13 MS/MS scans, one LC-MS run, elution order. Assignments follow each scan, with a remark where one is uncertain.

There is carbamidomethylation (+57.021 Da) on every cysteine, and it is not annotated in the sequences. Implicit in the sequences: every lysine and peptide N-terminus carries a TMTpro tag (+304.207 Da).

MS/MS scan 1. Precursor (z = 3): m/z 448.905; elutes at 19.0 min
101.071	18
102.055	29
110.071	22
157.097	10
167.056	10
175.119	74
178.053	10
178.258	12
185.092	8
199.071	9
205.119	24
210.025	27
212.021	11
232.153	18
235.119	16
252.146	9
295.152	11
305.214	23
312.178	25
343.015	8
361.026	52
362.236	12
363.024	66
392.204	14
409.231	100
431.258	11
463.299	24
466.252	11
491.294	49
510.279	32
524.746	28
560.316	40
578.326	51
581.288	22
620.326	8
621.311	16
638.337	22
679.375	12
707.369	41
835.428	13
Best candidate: WSEQTPHR 0.99
Explained intensity: 67%
Cleavages seen: 7 of 7
Residues the ladder does not order: none
Marked peaks:
Q immonium 101.07
E immonium 102.06
H immonium 110.07
y1 175.12
y3^2+ 205.12
PH internal 235.12
y2-NH3 295.15
intact tag 305.21
y2 312.18
y3-NH3 392.20
y3 409.23
a1 463.30
b1 491.29
y4 510.28
b2-H2O 560.32
b2 578.33
y5-H2O 620.33
y5-NH3 621.31
y5 638.34
a3 679.38
b3 707.37
b4 835.43

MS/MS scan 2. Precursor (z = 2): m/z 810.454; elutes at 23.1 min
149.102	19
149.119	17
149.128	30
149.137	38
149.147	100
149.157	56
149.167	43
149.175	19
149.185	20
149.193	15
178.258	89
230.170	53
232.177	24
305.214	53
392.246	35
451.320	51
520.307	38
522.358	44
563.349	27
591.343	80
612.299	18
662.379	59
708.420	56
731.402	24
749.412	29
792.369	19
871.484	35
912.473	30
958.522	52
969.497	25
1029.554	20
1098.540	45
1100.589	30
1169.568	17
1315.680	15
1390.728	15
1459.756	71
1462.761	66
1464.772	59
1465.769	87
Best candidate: SQAASYGEAK 0.90
Explained intensity: 46%
Cleavages seen: 9 of 9
Residues the ladder does not order: none
Marked peaks:
intact tag 305.21
b1 392.25
y1 451.32
b2 520.31
y2 522.36
a3 563.35
b3 591.34
b4 662.38
y4 708.42
b5-H2O 731.40
b5 749.41
y5 871.48
b6 912.47
y6 958.52
b7 969.50
y7 1029.55
b8 1098.54
y8 1100.59
b9 1169.57

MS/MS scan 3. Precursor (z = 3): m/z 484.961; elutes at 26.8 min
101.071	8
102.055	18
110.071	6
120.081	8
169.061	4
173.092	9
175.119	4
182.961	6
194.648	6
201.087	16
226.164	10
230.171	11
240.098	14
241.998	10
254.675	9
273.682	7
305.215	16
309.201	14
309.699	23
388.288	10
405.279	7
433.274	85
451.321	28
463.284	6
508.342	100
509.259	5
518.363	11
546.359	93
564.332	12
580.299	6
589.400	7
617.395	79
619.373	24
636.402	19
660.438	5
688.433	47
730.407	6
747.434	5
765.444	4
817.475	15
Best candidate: QLAAEQGK 0.99
Explained intensity: 80%
Cleavages seen: 7 of 7
Residues the ladder does not order: none
Marked peaks:
Q immonium 101.07
E immonium 102.06
AE-CO internal 173.09
AE internal 201.09
y1^2+ 226.16
y2^2+ 254.68
intact tag 305.22
a1 405.28
b1 433.27
y1 451.32
y2 508.34
a2 518.36
b2 546.36
a3 589.40
b3 617.40
y3-NH3 619.37
y3 636.40
a4 660.44
b4 688.43
y4-H2O 747.43
y4 765.44
b5 817.48

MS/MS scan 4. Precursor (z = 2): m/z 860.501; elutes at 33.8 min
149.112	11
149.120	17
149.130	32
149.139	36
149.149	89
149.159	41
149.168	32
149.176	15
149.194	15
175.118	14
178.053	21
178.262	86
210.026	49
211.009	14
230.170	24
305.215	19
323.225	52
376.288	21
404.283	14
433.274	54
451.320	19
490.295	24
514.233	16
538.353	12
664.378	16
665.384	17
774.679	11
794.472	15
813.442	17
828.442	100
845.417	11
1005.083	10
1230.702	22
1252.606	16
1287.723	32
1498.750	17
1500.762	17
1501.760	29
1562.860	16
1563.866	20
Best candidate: QGPPELQQSK 0.99
Explained intensity: 20%
Cleavages seen: 6 of 9
Residues the ladder does not order: P3-E5
Marked peaks:
intact tag 305.22
b1 433.27
y1 451.32
b2 490.30
y2 538.35
y4 794.47
b5 813.44
y8 1230.70
y9 1287.72

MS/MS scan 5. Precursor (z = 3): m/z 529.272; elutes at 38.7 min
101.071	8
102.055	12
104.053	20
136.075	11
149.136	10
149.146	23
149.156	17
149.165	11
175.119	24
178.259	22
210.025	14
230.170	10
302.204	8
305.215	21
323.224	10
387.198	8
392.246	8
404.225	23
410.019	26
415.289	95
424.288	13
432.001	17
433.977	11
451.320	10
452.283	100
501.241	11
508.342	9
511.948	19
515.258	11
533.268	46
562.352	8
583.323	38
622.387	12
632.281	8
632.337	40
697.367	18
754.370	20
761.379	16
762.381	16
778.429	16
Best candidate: FMNQEVETQR 0.99
Explained intensity: 48%
Cleavages seen: 8 of 9
Residues the ladder does not order: T8-Q9
Marked peaks:
Q immonium 101.07
E immonium 102.06
M immonium 104.05
y1 175.12
intact tag 305.22
y3-NH3 387.20
y3 404.23
a1 424.29
b1 452.28
y4-H2O 515.26
y4 533.27
b2 583.32
y5 632.34
b3 697.37
y6 761.38

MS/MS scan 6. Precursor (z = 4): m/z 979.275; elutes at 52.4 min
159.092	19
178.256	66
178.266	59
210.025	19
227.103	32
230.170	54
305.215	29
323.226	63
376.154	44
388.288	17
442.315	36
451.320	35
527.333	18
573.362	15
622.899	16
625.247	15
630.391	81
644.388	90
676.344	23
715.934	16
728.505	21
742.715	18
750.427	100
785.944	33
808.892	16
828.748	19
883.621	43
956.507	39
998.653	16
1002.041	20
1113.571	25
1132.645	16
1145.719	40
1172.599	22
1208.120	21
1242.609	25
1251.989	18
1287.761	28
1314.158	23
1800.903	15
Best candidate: KASTGPHPDAPEDAGADEEWVFDKK 0.99
Explained intensity: 61%
Cleavages seen: 12 of 24
Residues the ladder does not order: K1-G5, P6-H7, P8-D9, P11-D13, A14-D17
Marked peaks:
W immonium 159.09
PE internal 227.10
intact tag 305.22
y2^2+ 442.32
y1 451.32
b5^2+ 527.33
y4^2+ 573.36
y5^2+ 622.90
PDAPED internal 625.25
b7^2+ 644.39
y6^2+ 715.93
b17^3+ 742.72
b9^2+ 750.43
b10^2+ 785.94
b19^3+ 828.75
y2 883.62
b13^2+ 956.51
y3 998.65
y12^2+ 1002.04
b17^2+ 1113.57
y4 1145.72
y15^2+ 1172.60
y16^2+ 1208.12
b19^2+ 1242.61
b7 1287.76
y18^2+ 1314.16

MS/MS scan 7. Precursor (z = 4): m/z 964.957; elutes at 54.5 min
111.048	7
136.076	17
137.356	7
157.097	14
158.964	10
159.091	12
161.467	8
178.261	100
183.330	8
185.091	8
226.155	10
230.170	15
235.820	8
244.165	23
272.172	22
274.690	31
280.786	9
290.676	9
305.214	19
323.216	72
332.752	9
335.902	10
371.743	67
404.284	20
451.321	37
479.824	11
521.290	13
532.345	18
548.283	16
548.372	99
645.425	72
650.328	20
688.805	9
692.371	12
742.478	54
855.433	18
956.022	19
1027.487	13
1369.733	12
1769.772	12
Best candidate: VQCYNGYSLQNGQDTM[Oxidation]TCTENGWSPPPK 0.90
Explained intensity: 60%
Cleavages seen: 8 of 27
Residues the ladder does not order: N5-S24
Marked peaks:
Y immonium 136.08
SP-CO internal 157.10
W immonium 159.09
SP internal 185.09
y2^2+ 274.69
intact tag 305.21
y3^2+ 323.22
y4^2+ 371.74
b1 404.28
y1 451.32
b2 532.35
y2 548.37
y3 645.43
b3 692.37
y4 742.48
b4 855.43

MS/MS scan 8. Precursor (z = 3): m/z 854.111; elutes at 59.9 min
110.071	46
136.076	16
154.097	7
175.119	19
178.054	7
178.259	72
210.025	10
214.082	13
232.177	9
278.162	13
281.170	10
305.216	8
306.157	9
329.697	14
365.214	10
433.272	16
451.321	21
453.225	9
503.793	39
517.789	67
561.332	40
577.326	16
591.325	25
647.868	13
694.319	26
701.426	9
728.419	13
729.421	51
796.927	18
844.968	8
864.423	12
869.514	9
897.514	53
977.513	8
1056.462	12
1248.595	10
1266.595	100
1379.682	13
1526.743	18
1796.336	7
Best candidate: QQPAPAHFLPIQSESSTFDR 0.90
Explained intensity: 63%
Cleavages seen: 9 of 19
Residues the ladder does not order: P3-A4, P5-A6, P10-I11, Q12-D19
Marked peaks:
H immonium 110.07
y1 175.12
intact tag 305.22
PAH internal 306.16
b1 433.27
PAHF internal 453.23
b7^2+ 517.79
b2 561.33
b8^2+ 591.33
b9^2+ 647.87
y6-H2O 694.32
a4 701.43
b4 729.42
a6 869.51
b6 897.51
y9 1056.46
y11-H2O 1248.60
y11 1266.60
y12 1379.68
y13 1526.74

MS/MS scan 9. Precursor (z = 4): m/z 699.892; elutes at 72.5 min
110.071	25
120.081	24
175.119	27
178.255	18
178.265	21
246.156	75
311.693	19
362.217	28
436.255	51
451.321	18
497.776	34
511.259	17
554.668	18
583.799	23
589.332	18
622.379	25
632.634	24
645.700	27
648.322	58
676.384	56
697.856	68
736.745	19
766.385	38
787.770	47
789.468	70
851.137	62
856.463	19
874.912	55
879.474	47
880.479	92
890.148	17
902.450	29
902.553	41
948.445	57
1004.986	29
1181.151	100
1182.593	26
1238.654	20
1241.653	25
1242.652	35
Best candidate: MPLSEASDRELLKETIEAR 0.90
Explained intensity: 30%
Cleavages seen: 6 of 18
Residues the ladder does not order: P2-E5, A6-D8, R9-E14, T15-E17
Marked peaks:
y1 175.12
y2 246.16
b1 436.26
y11^3+ 554.67
y5 589.33
y14^3+ 645.70
b14^3+ 736.75
y18^3+ 787.77
b17^3+ 851.14
y18^2+ 1181.15
Probable co-eluting peptide: ELELLFGCHVEGDAAETPPRPR (4+, m/z 700.11): y5 622.38, b3 676.38, b4 789.47, b5 902.55

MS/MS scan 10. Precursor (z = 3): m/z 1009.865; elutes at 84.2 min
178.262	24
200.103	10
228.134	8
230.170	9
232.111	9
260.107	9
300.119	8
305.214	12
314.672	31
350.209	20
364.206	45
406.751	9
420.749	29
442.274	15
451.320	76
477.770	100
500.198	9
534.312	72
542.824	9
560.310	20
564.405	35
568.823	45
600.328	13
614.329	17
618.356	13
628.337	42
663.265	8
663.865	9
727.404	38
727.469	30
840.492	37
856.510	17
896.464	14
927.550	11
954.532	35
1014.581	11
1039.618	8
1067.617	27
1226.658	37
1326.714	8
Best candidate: HADVLNLCVAQFEPDSAEYIK 0.99
Explained intensity: 82%
Cleavages seen: 15 of 20
Residues the ladder does not order: A2-D3, A10-E13, P14-D15
Marked peaks:
AQ internal 200.10
LN internal 228.13
CV-CO internal 232.11
CV internal 260.11
PDS internal 300.12
intact tag 305.21
b3^2+ 314.67
b4^2+ 364.21
b5^2+ 420.75
b1 442.27
y1 451.32
b6^2+ 477.77
PDSAE internal 500.20
b7^2+ 534.31
y2 564.41
b8^2+ 614.33
b3 628.34
PDSAEY internal 663.27
b9^2+ 663.87
b4 727.40
y3 727.47
b5 840.49
y4 856.51
y5 927.55
b6 954.53
y6 1014.58
a7 1039.62
b7 1067.62
y8 1226.66
b9 1326.71

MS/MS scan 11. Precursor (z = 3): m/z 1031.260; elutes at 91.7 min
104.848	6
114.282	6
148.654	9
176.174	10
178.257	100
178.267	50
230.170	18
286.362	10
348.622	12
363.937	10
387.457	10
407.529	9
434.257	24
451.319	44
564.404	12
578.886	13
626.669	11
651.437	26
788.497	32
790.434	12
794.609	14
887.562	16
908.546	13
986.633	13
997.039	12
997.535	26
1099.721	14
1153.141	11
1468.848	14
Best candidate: ELENALEKNEVDLVVHSLK 0.90
Explained intensity: 41%
Cleavages seen: 9 of 18
Residues the ladder does not order: L2-N4, A5-D12
Marked peaks:
b1 434.26
y1 451.32
y2 564.40
y3 651.44
y4 788.50
b4 790.43
y5 887.56
y6 986.63
b12^2+ 997.04
b12^2+ iso1 997.54
y7 1099.72

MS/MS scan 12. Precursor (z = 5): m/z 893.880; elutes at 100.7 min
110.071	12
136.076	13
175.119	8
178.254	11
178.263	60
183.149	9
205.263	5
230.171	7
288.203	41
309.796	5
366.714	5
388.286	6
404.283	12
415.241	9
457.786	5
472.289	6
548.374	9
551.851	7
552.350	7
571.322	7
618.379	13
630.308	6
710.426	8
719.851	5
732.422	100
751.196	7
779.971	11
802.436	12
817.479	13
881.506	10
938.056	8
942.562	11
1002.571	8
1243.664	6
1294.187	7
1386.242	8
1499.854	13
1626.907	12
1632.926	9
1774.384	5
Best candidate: VVDNPIYLSDM[Oxidation]GAALTGAESHELQDVLEETNILKR 0.90
Explained intensity: 42%
Cleavages seen: 10 of 34
Residues the ladder does not order: V2-D3, P5-I6, Y7-H21, D25-V26, L27-K34
Marked peaks:
H immonium 110.07
Y immonium 136.08
y1 175.12
b1 404.28
b3 618.38
y9^2+ 710.43
b4 732.42
y11^2+ 817.48
y12^2+ 881.51
y13^2+ 938.06
b6 942.56
y14^2+ 1002.57

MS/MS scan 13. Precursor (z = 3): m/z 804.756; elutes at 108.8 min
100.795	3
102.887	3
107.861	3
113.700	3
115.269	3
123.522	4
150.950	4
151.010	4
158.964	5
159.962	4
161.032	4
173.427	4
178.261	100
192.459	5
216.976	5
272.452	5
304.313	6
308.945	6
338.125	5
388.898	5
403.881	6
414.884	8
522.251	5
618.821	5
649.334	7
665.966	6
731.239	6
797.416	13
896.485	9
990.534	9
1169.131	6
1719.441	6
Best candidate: MFVDVPDNTVILDEMTLR 0.60
Marked peaks:
y5 649.33
b4 797.42
b5 896.49
y8 990.53

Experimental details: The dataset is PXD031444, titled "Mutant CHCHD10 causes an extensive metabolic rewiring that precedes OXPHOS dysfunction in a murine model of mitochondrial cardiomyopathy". The sample derives from Mus musculus. Sample conditions: material: heart. Digest: trypsin. Acquisition details: instrument Orbitrap Fusion Lumos, fragmentation HCD.